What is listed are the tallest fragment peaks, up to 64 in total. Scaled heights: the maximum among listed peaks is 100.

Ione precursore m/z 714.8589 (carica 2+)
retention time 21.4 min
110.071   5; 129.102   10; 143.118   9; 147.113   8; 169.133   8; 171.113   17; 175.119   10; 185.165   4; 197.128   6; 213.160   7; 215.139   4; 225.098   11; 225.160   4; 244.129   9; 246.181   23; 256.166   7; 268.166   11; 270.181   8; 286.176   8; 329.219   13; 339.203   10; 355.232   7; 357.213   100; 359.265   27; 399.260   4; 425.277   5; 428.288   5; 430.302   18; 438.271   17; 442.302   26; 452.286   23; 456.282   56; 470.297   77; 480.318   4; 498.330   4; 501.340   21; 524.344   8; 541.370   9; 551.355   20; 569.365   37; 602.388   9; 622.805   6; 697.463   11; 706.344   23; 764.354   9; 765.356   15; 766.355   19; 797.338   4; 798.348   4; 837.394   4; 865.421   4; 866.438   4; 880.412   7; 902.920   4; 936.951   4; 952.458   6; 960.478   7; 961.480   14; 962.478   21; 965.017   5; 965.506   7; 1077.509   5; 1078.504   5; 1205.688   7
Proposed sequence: unknown

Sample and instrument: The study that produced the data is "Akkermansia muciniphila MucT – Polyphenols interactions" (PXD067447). Organism(s): Akkermansia muciniphila ATCC BAA-835. Recorded for this sample: strain: MucT (ATCC BAA-835); material: cells; medium: basal medium; treatment: vehicle control; time: 21 h. Proteolysis: trypsin. MS/MS on Orbitrap Exploris 480, fragmentation by HCD.